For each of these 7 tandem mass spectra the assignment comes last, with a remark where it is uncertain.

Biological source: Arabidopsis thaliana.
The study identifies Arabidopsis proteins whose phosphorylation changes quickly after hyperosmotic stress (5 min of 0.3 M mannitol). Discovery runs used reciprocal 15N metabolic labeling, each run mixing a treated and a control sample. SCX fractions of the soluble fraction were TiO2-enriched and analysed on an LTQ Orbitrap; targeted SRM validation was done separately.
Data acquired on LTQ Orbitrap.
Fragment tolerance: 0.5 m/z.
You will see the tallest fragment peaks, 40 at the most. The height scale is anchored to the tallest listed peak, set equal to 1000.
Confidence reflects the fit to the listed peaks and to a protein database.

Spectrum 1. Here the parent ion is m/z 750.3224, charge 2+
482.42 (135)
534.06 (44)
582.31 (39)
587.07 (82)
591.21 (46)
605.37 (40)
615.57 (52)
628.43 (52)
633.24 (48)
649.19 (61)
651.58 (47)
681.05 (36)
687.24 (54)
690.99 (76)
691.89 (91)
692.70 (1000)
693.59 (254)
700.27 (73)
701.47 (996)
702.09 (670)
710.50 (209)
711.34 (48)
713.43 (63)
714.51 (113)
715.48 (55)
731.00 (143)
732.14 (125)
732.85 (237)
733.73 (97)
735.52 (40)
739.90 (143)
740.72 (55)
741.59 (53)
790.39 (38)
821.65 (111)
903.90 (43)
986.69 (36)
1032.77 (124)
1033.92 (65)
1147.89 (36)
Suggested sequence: no peptide assigned

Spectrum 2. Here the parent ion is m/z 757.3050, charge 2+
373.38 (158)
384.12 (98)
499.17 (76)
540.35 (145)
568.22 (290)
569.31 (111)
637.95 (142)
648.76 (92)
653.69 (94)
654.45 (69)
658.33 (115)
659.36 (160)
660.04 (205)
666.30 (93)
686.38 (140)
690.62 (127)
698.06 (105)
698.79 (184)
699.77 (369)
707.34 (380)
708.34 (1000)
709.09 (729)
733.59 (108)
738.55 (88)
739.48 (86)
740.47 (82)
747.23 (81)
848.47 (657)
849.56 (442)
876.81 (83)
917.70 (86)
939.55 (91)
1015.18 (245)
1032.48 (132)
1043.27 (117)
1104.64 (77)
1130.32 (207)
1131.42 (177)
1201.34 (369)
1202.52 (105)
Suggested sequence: AAGLADS[Phospho]PPNS[Phospho]PTR
Reliability: 0.98
Other possibilities: none found
Interpreted peaks: 373.38 [y3]; 540.35 [y4]; 848.47 [y7]; 1015.18 [y8]; 1130.32 [y9]; 1201.34 [y10]; 686.38 [y12^2]; 384.12 [b5]; 499.17 [b6]; 666.30 [b7]; 1032.48 [y9-H3PO4]; 568.22 [b7-H3PO4]; 1043.27 [b11-H3PO4]; 708.34 [precursor-H3PO4^2]; 569.31 [b7-H3PO4+i]; 849.56 [y7+i]; 1131.42 [y9+i]; 1202.52 [y10+i]

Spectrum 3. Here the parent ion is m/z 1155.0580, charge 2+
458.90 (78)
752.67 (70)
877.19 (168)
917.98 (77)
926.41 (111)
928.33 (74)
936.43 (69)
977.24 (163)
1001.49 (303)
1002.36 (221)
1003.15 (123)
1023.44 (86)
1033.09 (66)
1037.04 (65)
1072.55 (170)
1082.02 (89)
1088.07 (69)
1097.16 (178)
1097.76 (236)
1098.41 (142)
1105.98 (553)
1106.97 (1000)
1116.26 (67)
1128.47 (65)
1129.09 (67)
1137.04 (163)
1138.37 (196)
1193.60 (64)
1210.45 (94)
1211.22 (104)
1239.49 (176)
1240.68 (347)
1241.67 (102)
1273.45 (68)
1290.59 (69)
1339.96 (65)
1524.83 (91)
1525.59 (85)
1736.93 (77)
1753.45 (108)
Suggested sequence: no reliable match

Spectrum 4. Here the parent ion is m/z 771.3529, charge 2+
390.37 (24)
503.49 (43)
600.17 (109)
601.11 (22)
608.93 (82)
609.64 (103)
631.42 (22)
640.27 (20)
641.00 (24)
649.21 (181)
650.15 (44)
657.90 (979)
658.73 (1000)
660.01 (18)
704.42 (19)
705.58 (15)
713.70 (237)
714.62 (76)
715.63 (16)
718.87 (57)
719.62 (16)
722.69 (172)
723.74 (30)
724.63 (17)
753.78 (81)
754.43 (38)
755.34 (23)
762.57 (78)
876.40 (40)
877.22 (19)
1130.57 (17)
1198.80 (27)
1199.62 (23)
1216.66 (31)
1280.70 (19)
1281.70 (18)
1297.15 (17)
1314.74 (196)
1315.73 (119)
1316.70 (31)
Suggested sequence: VQPSS[Phospho]SGTSQLQSR
Reliability: 0.50
Other possibilities: VQPSSS[Phospho]GTSQLQSR - 0.40; VQPS[Phospho]SSGTSQLQSR - 0.10
Same sequence; the site is what is uncertain.
Interpreted peaks for the leading candidate: 390.37 [y3]; 503.49 [y4]; 631.42 [y5]; 609.64 [y11^2]; 1314.74 [y12]; 657.90 [y12^2]; 1280.70 [b12]; 1216.66 [y12-H3PO4]; 608.93 [y12-H3PO4^2]; 649.21 [b6-NH3 or y12-H2O^2]; 722.69 [precursor-H3PO4^2]; 762.57 [precursor-H2O^2]; 1281.70 [b12+i]; 1315.73 [y12+i]

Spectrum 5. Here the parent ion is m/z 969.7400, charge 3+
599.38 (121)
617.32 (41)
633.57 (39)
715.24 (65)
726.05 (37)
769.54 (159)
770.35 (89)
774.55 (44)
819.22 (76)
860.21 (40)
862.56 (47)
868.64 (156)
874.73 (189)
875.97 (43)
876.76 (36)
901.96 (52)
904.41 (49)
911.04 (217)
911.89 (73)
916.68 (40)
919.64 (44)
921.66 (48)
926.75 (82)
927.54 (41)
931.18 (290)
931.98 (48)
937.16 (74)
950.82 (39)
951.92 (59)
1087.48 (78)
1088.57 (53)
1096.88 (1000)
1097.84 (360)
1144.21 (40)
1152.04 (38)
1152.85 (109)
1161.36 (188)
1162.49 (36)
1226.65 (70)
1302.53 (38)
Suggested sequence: no peptide assigned

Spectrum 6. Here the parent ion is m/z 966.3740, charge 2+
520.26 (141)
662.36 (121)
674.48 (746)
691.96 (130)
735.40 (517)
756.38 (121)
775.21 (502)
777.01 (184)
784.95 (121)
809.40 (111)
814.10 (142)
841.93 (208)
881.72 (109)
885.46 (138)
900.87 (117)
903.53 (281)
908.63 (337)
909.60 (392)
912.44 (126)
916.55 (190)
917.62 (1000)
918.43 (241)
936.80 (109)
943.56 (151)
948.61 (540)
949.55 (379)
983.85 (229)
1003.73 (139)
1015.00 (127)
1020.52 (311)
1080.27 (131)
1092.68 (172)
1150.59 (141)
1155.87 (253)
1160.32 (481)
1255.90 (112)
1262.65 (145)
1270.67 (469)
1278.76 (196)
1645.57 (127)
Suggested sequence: no confident match

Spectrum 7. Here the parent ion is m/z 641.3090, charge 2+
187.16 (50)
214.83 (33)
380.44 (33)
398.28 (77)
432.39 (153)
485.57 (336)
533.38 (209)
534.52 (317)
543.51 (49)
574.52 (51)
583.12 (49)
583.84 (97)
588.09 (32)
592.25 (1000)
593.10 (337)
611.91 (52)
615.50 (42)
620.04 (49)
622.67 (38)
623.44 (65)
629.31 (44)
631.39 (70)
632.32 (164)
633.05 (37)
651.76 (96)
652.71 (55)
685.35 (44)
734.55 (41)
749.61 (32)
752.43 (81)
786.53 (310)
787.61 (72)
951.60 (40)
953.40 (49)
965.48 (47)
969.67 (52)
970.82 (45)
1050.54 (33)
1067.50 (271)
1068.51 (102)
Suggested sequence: TINS[Phospho]PGVTN[Deamidated]GLK
Reliability: 0.99
Other possibilities: none found
Interpreted peaks: 432.39 [y4]; 533.38 [y5]; 786.53 [y8]; 953.40 [y9]; 1067.50 [y10]; 534.52 [y10^2]; 965.48 [b9]; 615.50 [y6-NH3]; 969.67 [y10-H3PO4]; 1050.54 [y10-NH3]; 485.57 [y10-H3PO4^2]; 398.28 [b4-H3PO4]; 752.43 [b8-H3PO4]; 187.16 [a2]; 592.25 [precursor-H3PO4^2]; 787.61 [y8+i]; 1068.51 [y10+i]